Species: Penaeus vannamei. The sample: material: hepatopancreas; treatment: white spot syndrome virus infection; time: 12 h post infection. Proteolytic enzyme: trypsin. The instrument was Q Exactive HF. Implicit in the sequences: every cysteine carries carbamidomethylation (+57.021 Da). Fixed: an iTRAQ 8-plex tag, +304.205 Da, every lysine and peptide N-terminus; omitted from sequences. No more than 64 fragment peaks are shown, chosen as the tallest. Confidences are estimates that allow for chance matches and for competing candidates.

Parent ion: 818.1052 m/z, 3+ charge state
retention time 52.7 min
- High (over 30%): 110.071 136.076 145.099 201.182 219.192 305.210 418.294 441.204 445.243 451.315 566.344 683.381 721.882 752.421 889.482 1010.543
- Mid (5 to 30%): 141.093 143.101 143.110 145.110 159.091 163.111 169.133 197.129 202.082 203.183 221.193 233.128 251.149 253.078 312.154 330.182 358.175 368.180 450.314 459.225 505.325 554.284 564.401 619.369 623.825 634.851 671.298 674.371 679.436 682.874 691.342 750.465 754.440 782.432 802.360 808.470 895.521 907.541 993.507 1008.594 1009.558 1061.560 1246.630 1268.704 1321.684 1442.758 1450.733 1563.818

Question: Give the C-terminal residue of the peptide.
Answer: The residue is lysine (K).

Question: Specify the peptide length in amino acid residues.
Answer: 15 residues in total.

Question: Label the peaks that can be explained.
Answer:
imm. H 110.071
imm. Y 136.076
imm. W 159.091
internal-PV-CO 169.133
internal-PV 197.129
internal-SN 202.082
internal-LH 251.149
whole tag 305.210
internal-DPV 312.154
b1 418.294
y4++ 445.243
y1 451.315
b2 505.325
internal-PVDEL 554.284
y2 566.344
b3 619.369
y7++ 623.825
internal-PVDELH 691.342
y9++ 721.882
y3 752.421
a4 754.440
b4 782.432
y4 889.482
b5 895.521
b6-NH3 993.507
b6 1010.543
y7 1246.630
b9 1321.684
y9 1442.758
b10 1450.733
b11 1563.818

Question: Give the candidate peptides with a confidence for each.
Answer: {"LSNYLDPVDELHWDK": "high"}

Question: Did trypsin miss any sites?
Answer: None were missed.

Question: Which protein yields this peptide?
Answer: Hemocyanin (C7M84_018729, A0A3R7PEN2), residues 253 to 267.

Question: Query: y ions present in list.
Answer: y1, y2, y3, y4, y7 and y9.

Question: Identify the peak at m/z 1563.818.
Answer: The peak at m/z 1563.818 is b11: the first 11 residues (LSNYLDPVDEL), charge 1+.